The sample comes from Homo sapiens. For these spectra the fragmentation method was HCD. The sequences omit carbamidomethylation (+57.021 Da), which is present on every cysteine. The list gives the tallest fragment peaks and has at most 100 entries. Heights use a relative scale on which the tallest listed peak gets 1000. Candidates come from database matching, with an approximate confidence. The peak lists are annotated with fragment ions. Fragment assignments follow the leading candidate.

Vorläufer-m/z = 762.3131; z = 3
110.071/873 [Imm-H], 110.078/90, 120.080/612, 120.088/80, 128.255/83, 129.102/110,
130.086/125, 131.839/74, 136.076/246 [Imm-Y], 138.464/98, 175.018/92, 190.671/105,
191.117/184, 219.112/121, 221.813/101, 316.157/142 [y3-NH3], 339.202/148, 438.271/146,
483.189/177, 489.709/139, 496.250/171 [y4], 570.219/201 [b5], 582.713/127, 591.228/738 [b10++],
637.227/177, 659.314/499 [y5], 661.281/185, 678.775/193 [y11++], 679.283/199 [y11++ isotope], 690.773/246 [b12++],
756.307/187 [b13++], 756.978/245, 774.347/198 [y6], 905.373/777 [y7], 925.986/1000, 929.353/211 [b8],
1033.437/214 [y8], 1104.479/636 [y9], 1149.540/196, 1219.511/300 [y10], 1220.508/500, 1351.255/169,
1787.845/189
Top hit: DTSHEDMIHDAQMDYYGTR, probability 0.99
Modified residues: none
Precursor error: +0.6 ppm
Share of listed intensity explained: 53%
Bonds covered: 9 of 18
Species: Homo sapiens
Order not shown by the fragments: D1-E5, D6-I8, Y16-R19